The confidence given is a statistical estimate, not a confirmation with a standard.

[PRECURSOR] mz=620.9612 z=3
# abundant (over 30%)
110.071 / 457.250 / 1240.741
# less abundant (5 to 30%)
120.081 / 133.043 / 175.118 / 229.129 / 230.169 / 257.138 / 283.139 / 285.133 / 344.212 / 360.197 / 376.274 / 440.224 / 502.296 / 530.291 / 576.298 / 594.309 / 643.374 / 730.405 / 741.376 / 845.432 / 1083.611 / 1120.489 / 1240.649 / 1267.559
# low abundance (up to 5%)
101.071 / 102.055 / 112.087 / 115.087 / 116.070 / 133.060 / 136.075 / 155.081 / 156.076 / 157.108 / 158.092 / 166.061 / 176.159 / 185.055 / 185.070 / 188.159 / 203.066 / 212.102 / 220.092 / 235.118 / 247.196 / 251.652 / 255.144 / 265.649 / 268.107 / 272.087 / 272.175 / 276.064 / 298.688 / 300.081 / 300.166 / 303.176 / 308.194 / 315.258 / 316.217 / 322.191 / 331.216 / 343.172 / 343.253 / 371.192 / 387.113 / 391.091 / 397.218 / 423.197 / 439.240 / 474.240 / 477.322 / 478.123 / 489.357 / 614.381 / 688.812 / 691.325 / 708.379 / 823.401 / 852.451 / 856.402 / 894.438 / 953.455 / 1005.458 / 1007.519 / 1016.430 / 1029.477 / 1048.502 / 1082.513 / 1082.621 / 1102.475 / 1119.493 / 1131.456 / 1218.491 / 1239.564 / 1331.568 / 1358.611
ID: (tmt)-NWISDC(cam)DFHPGGAR - very strong
Formula: C78[13C]4H118N23[15N]O24S; Calculated monoisotopic mass: 1859.8576 Da; Precursor mass error: +2.2 ppm; Bond coverage: 12 of 13; Source protein: Sperm-associated antigen 16 protein (NEMVEDRAFT_v1g192584, A7SR29); Location: 356-369; Species: Nematostella vectensis; Precursor neutral mass: 1859.862 Da; Order not shown by the fragments: G12-A13
Labelled peaks: 175.12 = y1+, 303.18 = y3+, 360.20 = y4+, 457.25 = y5+, 229.13 = y5++, 594.31 = y6+, 741.38 = y7+, 371.19 = y7++, 856.40 = y8+, 1016.43 = y9+, 1131.46 = y10+, 1218.49 = y11+, 1331.57 = y12+, 344.21 = b1+, 530.29 = b2+, 643.37 = b3+, 730.41 = b4+, 845.43 = b5+, 1005.46 = b6+, 1120.49 = b7+, 1267.56 = b8+, 157.11 = y1-H2O+, 158.09 = y1-NH3+, 343.17 = y4-NH3+, 440.22 = y5-NH3+, 1102.48 = b7-H2O+, 316.22 = a1+, 502.30 = a2+, 1239.56 = a8+, 155.08 = internal PG, 185.06 = internal SD-H2O, 203.07 = internal SD, 212.10 = internal PGG, 235.12 = internal HP, 257.14 = internal FH-CO, 276.06 = internal DC(cam), 283.14 = internal PGGA, 285.13 = internal FH, 391.09 = internal DC(cam)D, 478.12 = internal SDC(cam)D, 110.07 = immonium H, 112.09 = immonium R-NH3, 120.08 = immonium F, 133.04 = immonium C(cam), 230.17 = intact tag

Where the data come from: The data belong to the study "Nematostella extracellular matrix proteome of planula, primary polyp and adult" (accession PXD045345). Species of origin: Nematostella vectensis. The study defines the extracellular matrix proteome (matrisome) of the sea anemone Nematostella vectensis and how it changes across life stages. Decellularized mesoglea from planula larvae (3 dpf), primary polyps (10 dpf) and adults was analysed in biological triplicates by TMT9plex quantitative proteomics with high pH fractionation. Conditions of this sample: material: decellularized mesoglea (extracellular matrix). Protein cleavage by trypsin. For these measurements the instrument was Q Exactive.